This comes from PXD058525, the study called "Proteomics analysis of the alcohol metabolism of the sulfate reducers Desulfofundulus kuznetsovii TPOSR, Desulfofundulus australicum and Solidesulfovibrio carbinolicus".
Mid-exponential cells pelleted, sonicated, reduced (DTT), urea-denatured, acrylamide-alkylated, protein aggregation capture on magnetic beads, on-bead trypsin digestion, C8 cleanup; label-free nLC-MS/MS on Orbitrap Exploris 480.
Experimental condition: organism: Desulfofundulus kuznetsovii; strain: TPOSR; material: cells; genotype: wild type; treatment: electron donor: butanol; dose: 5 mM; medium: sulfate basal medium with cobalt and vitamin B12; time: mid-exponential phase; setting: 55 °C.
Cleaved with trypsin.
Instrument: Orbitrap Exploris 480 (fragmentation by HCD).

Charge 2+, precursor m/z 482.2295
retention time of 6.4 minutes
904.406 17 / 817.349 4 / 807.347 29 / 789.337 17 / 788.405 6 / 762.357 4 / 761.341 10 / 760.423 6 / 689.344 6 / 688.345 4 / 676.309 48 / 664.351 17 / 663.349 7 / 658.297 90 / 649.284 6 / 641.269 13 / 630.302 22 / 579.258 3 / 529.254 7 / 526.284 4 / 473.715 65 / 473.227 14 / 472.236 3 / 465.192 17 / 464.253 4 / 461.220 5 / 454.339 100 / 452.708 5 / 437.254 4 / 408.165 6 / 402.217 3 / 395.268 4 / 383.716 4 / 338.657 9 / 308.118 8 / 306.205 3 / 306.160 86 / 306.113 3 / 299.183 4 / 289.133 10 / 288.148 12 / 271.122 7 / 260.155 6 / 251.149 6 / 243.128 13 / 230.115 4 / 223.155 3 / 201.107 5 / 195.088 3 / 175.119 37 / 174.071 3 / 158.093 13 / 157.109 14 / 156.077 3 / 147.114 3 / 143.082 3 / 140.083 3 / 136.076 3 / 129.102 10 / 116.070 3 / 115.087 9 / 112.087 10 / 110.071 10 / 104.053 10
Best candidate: RMPSGEMR - 99%
Mods: none | Molecular formula: C37H66N14O12S2 | Monoisotopic mass: 962.4426 Da | Mass error: +1.9 ppm | Explained intensity: 61% | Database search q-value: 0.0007
Identified fragments: imm. M (104.053), imm. R-NH3 (112.087), y1-H2O (157.109), y1-NH3 (158.093), y1 (175.119), a2 (260.155), b2-NH3 (271.122), b2 (288.148), y2-NH3 (289.133), y2 (306.160), y6 2+ (338.657), b4 (472.236), parent-H2O 2+ (473.227), parent-NH3 2+ (473.715), b5 (529.254), y5 (579.258), a6 (630.302), b6-NH3 (641.269), b6 (658.297), y6 (676.309), a7 (761.341), b7 (789.337), y7 (807.347)